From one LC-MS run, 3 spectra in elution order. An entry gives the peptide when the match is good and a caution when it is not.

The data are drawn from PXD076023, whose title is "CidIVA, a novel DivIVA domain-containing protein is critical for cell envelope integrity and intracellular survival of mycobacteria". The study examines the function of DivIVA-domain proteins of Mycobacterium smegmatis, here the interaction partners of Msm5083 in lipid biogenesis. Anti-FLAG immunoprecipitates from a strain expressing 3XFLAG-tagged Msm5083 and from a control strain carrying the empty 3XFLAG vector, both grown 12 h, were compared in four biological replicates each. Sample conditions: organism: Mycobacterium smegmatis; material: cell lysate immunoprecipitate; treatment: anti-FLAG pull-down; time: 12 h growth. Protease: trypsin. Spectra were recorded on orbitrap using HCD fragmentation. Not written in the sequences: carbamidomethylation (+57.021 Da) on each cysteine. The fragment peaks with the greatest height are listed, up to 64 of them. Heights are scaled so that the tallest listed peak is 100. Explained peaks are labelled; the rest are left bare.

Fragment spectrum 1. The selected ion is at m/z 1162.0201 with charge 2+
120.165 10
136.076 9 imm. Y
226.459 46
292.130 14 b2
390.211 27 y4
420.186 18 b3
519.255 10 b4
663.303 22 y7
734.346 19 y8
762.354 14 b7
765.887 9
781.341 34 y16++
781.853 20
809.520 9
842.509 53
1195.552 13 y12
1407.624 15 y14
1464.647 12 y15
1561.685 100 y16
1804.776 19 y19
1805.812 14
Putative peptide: YQQVN[+0.9840]GAPGPDQTTMATGDAGSR
Chance of being right: 90%
Other possibilities: none close

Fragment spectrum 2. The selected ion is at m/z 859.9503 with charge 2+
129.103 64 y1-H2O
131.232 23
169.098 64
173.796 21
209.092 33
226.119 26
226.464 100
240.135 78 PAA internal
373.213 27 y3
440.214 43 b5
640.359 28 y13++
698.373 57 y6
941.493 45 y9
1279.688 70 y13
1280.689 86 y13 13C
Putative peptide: AEPAAPAAVATAPVEPEK
Chance of being right: 60%
Other possibilities: none close

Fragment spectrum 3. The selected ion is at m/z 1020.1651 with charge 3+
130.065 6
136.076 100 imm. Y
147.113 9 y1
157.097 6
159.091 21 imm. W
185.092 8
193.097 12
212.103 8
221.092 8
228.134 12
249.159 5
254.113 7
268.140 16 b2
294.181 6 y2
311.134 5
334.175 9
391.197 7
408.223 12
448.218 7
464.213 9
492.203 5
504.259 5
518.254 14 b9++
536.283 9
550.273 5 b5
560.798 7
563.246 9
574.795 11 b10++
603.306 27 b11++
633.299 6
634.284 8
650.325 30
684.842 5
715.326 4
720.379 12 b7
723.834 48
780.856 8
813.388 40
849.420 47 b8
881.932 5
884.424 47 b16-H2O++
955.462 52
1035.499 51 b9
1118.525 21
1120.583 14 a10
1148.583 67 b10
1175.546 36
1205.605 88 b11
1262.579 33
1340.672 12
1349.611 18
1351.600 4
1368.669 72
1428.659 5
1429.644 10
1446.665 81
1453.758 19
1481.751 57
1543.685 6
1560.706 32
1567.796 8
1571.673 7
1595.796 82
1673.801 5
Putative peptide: Q[-17.0265]RPGQGLEWIGMTHPNSGSTNYNQKFK
Chance of being right: 25%
Other possibilities: QRPGQ[-17.0265]GLEWIGMTHPNSGSTNYNQKFK 10%